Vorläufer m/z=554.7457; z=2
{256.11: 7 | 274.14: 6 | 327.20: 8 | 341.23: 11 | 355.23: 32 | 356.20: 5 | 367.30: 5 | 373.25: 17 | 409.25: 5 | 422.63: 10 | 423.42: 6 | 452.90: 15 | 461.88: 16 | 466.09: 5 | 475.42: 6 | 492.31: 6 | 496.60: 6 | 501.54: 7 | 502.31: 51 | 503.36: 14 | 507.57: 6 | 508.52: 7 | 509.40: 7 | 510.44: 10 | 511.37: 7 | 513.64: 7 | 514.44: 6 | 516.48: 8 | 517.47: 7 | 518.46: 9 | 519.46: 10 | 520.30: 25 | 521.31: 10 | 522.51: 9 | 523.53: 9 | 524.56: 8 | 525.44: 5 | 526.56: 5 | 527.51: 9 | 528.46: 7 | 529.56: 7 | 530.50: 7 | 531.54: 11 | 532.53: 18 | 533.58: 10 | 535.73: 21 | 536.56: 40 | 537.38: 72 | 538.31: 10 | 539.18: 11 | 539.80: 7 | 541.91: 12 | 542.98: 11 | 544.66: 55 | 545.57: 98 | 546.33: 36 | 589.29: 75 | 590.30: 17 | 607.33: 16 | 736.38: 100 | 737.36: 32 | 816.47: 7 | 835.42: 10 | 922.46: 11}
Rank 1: GESVFSPDDR (99%)
PTMs: none
Theoretical neutral mass: 1107.4833 Da
Precursor mass error: -5.8 ppm
Share of listed intensity explained: 49%
Backbone bonds with an ion: 5 of 9
Residues the ladder does not order: G1-E2, P7-R10
What each peak is: [(502.31, "y4"), (589.29, "y5"), (736.38, "y6"), (835.42, "y7"), (922.46, "y8"), (461.88, "y8²⁺"), (274.14, "b3"), (373.25, "b4"), (520.30, "b5"), (607.33, "b6"), (256.11, "b3-H2O"), (355.23, "b4-H2O"), (492.31, "a5"), (545.57, "precursor-H2O²⁺"), (503.36, "y4 13C"), (521.31, "b5 13C"), (590.30, "y5 13C"), (737.36, "y6 13C")]

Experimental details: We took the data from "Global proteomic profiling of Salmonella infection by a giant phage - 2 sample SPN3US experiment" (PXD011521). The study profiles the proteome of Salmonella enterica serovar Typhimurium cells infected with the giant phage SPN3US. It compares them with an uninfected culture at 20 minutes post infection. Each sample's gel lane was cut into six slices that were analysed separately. Digestion was done with trypsin. Spectra from LTQ Orbitrap Velos. The fragment scans are low resolution (about ±0.5 m/z).